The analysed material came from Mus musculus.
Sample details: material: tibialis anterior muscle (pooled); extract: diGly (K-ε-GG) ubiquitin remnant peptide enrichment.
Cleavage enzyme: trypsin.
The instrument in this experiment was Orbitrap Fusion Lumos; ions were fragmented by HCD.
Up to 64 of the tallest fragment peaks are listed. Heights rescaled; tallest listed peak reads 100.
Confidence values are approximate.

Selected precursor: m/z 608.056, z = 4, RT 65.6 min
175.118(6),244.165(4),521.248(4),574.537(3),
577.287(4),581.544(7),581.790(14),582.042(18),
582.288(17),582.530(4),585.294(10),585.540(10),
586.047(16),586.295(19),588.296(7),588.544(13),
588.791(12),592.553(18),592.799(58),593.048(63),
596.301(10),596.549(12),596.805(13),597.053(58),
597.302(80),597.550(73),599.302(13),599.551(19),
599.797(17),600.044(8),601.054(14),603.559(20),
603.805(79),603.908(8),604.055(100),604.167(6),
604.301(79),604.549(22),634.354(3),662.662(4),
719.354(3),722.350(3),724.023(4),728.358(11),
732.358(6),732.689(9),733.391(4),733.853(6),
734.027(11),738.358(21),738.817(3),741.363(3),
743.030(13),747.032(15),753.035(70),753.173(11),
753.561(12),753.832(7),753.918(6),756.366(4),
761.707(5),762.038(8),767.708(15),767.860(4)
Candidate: not identified
Observed mass: 2428.195 Da